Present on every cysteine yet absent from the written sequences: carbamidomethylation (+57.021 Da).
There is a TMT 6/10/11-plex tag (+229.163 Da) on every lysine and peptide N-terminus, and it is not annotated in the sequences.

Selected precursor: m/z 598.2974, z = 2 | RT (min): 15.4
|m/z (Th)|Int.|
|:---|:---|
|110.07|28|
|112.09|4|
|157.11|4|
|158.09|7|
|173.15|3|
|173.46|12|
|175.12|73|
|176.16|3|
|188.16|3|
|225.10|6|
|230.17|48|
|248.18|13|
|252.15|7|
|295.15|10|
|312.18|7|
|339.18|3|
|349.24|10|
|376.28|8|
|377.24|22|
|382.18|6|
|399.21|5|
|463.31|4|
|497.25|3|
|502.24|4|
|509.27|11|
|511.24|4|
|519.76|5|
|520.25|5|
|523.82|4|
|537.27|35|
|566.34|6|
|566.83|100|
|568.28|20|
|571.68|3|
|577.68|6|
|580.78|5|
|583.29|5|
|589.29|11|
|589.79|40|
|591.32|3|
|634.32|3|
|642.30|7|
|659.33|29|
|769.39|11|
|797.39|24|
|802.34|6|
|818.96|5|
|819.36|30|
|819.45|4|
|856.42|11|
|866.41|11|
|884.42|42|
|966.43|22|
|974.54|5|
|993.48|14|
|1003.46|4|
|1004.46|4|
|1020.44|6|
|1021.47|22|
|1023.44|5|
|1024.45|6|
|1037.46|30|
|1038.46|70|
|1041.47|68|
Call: FCPYSHR
ID confidence: 0.99
Not ruled out: n/a
Elemental formula: C51[13C]4H79N14[15N]O13S
Calculated mass: 1194.5807 Da
Precursor error: -0.4 ppm
Backbone bonds with an ion: 6 of 6
From protein: Glutathione S-transferase omega-2 (GSTO2, Q9H4Y5)
Location: 31-37
Taxon: Homo sapiens
Measured neutral mass: 1194.580 Da
Order not shown by the fragments: none
Fragment annotation: 175.12 y1+; 312.18 y2+; 399.21 y3+; 659.33 y5+; 819.36 y6+; 377.24 b1+; 537.27 b2+; 634.32 b3+; 797.39 b4+; 884.42 b5+; 1021.47 b6+; 511.24 b6++; 157.11 y1-H2O+; 158.09 y1-NH3+; 295.15 y2-NH3+; 382.18 y3-NH3+; 642.30 y5-NH3+; 802.34 y6-NH3+; 866.41 b5-H2O+; 1003.46 b6-H2O+; 502.24 b6-H2O++; 349.24 a1+; 509.27 a2+; 769.39 a4+; 856.42 a5+; 993.48 a6+; 589.29 prec-H2O++; 589.79 prec-NH3++; 225.10 internal-SH; 110.07 imm(H); 112.09 imm(R-NH3); 230.17 tag ion; 1004.46 b6-H2O+ 13C

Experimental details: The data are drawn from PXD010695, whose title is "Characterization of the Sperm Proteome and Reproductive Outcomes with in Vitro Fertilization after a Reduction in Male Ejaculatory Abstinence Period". Biological source: Homo sapiens. Recorded for this sample: material: sperm from semen; clinical group: normal. Protein cleavage by trypsin. Instrument and fragmentation method: Orbitrap Fusion, HCD.